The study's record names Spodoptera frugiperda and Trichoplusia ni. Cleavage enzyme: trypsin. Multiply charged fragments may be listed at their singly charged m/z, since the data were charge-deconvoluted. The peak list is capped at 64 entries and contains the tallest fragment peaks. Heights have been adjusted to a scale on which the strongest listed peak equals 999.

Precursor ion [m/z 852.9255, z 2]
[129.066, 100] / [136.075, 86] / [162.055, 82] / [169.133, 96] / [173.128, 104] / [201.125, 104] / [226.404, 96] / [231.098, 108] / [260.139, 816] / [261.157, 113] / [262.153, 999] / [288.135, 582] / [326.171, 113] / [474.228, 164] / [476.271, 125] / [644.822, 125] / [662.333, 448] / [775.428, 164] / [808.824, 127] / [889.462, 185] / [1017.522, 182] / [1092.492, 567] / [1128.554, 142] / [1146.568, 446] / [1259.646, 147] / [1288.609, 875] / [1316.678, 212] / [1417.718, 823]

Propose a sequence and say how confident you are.
TWTGLEQNLGETEVK
Reliability: very high
Lower-ranked matches: n/a

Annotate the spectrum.
m/z 476.271: y4
m/z 662.333: y6
m/z 775.428: y7
m/z 889.462: y8
m/z 1017.522: y9
m/z 1146.568: y10
m/z 1259.646: y11
m/z 1316.678: y12
m/z 1417.718: y13
m/z 288.135: b2
m/z 1128.554: y10-H2O
m/z 260.139: a2
m/z 231.098: int(ET)

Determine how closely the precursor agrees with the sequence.
Calc. m/z 852.9256, error -0.1 ppm.

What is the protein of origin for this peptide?
2-(3-amino-3-carboxypropyl)histidine synthase subunit 2 (LOC113496665, A0A7E5VTW6, Trichoplusia ni), residues 427 to 441.